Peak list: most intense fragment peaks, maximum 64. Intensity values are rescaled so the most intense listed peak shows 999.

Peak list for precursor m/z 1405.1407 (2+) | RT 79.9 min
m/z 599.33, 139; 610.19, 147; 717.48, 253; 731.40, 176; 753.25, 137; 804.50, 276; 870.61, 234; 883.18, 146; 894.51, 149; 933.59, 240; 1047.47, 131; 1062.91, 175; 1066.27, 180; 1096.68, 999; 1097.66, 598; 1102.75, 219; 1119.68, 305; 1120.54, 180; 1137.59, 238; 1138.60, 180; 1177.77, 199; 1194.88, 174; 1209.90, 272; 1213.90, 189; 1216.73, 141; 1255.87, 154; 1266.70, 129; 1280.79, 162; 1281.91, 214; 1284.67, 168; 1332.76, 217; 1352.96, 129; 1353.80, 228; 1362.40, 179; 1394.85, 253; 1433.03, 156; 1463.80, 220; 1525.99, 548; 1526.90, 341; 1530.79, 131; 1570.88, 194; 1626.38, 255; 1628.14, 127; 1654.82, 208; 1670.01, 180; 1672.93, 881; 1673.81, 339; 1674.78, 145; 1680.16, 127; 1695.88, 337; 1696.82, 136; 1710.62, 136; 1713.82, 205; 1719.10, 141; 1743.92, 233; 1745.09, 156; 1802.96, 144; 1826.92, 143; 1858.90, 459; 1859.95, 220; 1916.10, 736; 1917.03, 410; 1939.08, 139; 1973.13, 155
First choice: GTYFFDYGN[Deamidated]AFMNAIYESGVTEIAK
Confidence: fairly confident, 95%
Elemental formula: C130H181N27O41S; Monoisotopic mass: 2808.2629 Da; Precursor mass error: +1.4 ppm; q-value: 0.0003; Measured neutral mass: 2808.267 Da; Residues whose order the peaks leave open: G1-D6, A14-I15, G19-K25
Labelled peaks:
m/z 599.33, 139 "unknown"; 610.19, 147 "unknown"; 717.48, 253 "y7"; 731.40, 176 "b6"; 753.25, 137 "unknown"; 804.50, 276 "y8"; 870.61, 234 "unknown"; 883.18, 146 "unknown"; 894.51, 149 "b7"; 933.59, 240 "y9"; 1047.47, 131 "unknown"; 1062.91, 175 "unknown"; 1066.27, 180 "unknown"; 1096.68, 999 "y10"; 1097.66, 598 "y10 isotope"; 1102.75, 219 "unknown"; 1119.68, 305 "b10-H2O"; 1120.54, 180 "unknown"; 1137.59, 238 "b10"; 1138.60, 180 "b10 isotope"; 1177.77, 199 "unknown"; 1194.88, 174 "unknown"; 1209.90, 272 "unknown"; 1213.90, 189 "unknown"; 1216.73, 141 "unknown"; 1255.87, 154 "unknown"; 1266.70, 129 "b11-H2O"; 1280.79, 162 "y12"; 1281.91, 214 "unknown"; 1284.67, 168 "b11"; 1332.76, 217 "unknown"; 1352.96, 129 "unknown"; 1353.80, 228 "unknown"; 1362.40, 179 "unknown"; 1394.85, 253 "y13"; 1433.03, 156 "unknown"; 1463.80, 220 "unknown"; 1525.99, 548 "y14"; 1526.90, 341 "y14 isotope"; 1530.79, 131 "unknown"; 1570.88, 194 "unknown"; 1626.38, 255 "unknown"; 1628.14, 127 "unknown"; 1654.82, 208 "unknown"; 1670.01, 180 "unknown"; 1672.93, 881 "y15"; 1673.81, 339 "y15 isotope"; 1674.78, 145 "unknown"; 1680.16, 127 "unknown"; 1695.88, 337 "b15-H2O"; 1696.82, 136 "unknown"; 1710.62, 136 "unknown"; 1713.82, 205 "b15"; 1719.10, 141 "unknown"; 1743.92, 233 "y16"; 1745.09, 156 "y16 isotope"; 1802.96, 144 "unknown"; 1826.92, 143 "unknown"; 1858.90, 459 "y17"; 1859.95, 220 "y17 isotope"; 1916.10, 736 "y18"; 1917.03, 410 "y18 isotope"; 1939.08, 139 "unknown"; 1973.13, 155 "unknown"

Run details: The sample was obtained from Cutibacterium granulosum DSM 20700. Enzymatic digestion was performed using trypsin. Data were collected with CID fragmentation on Orbitrap Fusion Lumos. Low-resolution MS/MS; allow 0.5 m/z on fragment masses.